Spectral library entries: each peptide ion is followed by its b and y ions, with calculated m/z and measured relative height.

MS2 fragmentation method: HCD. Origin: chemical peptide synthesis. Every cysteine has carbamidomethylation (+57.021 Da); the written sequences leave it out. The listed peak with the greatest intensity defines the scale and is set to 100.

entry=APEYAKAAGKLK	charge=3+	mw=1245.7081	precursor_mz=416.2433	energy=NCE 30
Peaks
#1 (147.113,41) [y1]
#2 (169.097,24) [b2]
#3 (258.679,5) [y5 2+]
#4 (260.197,22) [y2]
#5 (294.197,22) [y6 2+]
#6 (298.140,8) [b3]
#7 (330.671,24) [b6 2+]
#8 (358.245,14) [y7 2+]
#9 (366.190,8) [b7 2+]
#10 (388.292,3) [y3]
#11 (393.763,16) [y8 2+]
#12 (445.313,38) [y4]
#13 (461.203,27) [b4]
#14 (475.295,65) [y9 2+]
#15 (516.350,57) [y5]
#16 (532.240,3) [b5]
#17 (539.816,92) [y10 2+]
#18 (587.388,68) [y6]
#19 (588.343,100) [y11 2+]
#20 (660.335,8) [b6]
#21 (715.482,19) [y7]
#22 (731.372,3) [b7]
#23 (786.520,19) [y8]
#24 (949.583,14) [y9]
#25 (1078.625,3) [y10]
END

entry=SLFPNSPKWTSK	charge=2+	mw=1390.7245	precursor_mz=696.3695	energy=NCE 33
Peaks
#1 (147.113,17) [y1]
#2 (201.123,77) [b2]
#3 (234.145,15) [y2]
#4 (335.193,13) [y3]
#5 (348.192,7) [b3]
#6 (474.251,10) [y8 2+]
#7 (521.272,17) [y4]
#8 (522.777,72) [y9 2+]
#9 (596.311,25) [y10 2+]
#10 (649.367,6) [y5]
#11 (746.420,45) [y6]
#12 (833.452,30) [y7]
#13 (947.495,29) [y8]
#14 (1044.547,100) [y9]
#15 (1191.616,12) [y10]
END

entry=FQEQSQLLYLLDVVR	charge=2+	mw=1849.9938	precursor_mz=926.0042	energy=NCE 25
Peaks
#1 (175.119,13) [y1]
#2 (274.187,14) [y2]
#3 (276.134,54) [b2]
#4 (373.256,15) [y3]
#5 (405.177,26) [b3]
#6 (488.283,36) [y4]
#7 (533.235,18) [b4]
#8 (601.367,33) [y5]
#9 (620.267,16) [b5]
#10 (714.451,50) [y6]
#11 (723.919,11) [y12 2+]
#12 (748.326,17) [b6]
#13 (788.441,24) [y13 2+]
#14 (852.470,7) [y14 2+]
#15 (861.410,22) [b7]
#16 (877.514,100) [y7]
#17 (974.494,23) [b8]
#18 (990.598,81) [y8]
#19 (1103.682,83) [y9]
#20 (1137.557,13) [b9]
#21 (1231.741,40) [y10]
#22 (1250.642,11) [b10]
#23 (1318.773,56) [y11]
#24 (1363.726,7) [b11]
#25 (1446.832,33) [y12]
#26 (1478.753,4) [b12]
#27 (1575.874,48) [y13]
#28 (1577.821,2) [b13]
#29 (1676.889,2) [b14]
END

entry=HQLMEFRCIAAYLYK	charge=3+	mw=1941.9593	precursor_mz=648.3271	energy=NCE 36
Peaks
#1 (147.113,94) [y1]
#2 (266.125,69) [b2]
#3 (310.176,85) [y2]
#4 (379.209,14) [b3]
#5 (423.260,14) [y3]
#6 (510.249,4) [b4]
#7 (551.750,18) [b8 2+]
#8 (586.324,9) [y4]
#9 (608.292,21) [b9 2+]
#10 (639.292,7) [b5]
#11 (643.810,60) [b10 2+]
#12 (652.845,8) [y10 2+]
#13 (679.329,100) [b11 2+]
#14 (728.398,3) [y6]
#15 (760.860,19) [b12 2+]
#16 (817.403,4) [b13 2+]
#17 (839.428,10) [y13 2+]
#18 (903.458,3) [y14 2+]
#19 (1357.650,14) [b11]
END

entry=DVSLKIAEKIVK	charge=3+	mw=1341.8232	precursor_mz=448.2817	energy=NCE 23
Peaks
#1 (147.113,2) [y1]
#2 (215.103,13) [b2]
#3 (246.181,1) [y2]
#4 (302.135,1) [b3]
#5 (464.813,5) [y8 2+]
#6 (521.355,5) [y9 2+]
#7 (564.871,100) [y10 2+]
#8 (614.405,1) [y11 2+]
#9 (687.440,2) [y6]
#10 (800.524,2) [y7]
END

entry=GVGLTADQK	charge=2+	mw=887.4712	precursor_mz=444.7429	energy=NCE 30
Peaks
#1 (147.113,4) [y1]
#2 (157.097,33) [b2]
#3 (214.119,26) [b3]
#4 (275.171,27) [y2]
#5 (281.645,1) [y5 2+]
#6 (327.203,2) [b4]
#7 (390.198,13) [y3]
#8 (461.235,16) [y4]
#9 (562.283,56) [y5]
#10 (675.367,8) [y6]
#11 (732.389,100) [y7]
END

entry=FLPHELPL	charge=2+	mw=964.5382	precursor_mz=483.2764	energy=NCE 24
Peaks
#1 (132.102,4) [y1]
#2 (229.155,100) [y2]
#3 (261.160,29) [b2]
#4 (342.239,2) [y3]
#5 (353.200,4) [y6 2+]
#6 (369.203,5) [b6 2+]
#7 (409.742,1) [y7 2+]
#8 (417.729,22) [b7 2+]
#9 (495.271,2) [b4]
#10 (608.340,1) [y5]
#11 (624.314,13) [b5]
#12 (705.393,81) [y6]
#13 (737.398,82) [b6]
#14 (818.477,2) [y7]
END

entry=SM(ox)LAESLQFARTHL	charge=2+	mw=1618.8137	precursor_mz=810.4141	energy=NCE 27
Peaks
#1 (235.075,100) [b2]
#2 (269.161,33) [y2]
#3 (348.159,78) [b3]
#4 (370.208,22) [y3]
#5 (419.196,44) [b4]
#6 (526.310,33) [y4]
#7 (548.238,22) [b5]
#8 (597.347,44) [y5]
#9 (601.320,11) [y10 2+]
#10 (636.838,22) [y11 2+]
#11 (693.380,56) [y12 2+]
#12 (744.415,67) [y6]
#13 (744.867,56) [b13 2+]
#14 (872.474,78) [y7]
#15 (985.558,44) [y8]
#16 (1072.590,89) [y9]
#17 (1201.632,67) [y10]
#18 (1250.620,11) [b11]
#19 (1272.670,56) [y11]
#20 (1351.667,22) [b12]
#21 (1385.754,33) [y12]
END

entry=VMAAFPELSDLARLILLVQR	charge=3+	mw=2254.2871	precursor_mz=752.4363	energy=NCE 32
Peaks
#1 (175.119,3) [y1]
#2 (231.116,15) [b2]
#3 (302.153,14) [b3]
#4 (373.190,6) [b4]
#5 (520.259,2) [b5]
#6 (597.906,7) [y10 2+]
#7 (698.935,3) [y12 2+]
#8 (755.477,6) [y13 2+]
#9 (819.999,4) [y14 2+]
#10 (868.525,100) [y15 2+]
#11 (942.059,27) [y16 2+]
#12 (977.578,19) [y17 2+]
#13 (1013.096,42) [y18 2+]
#14 (1078.617,5) [y19 2+]
END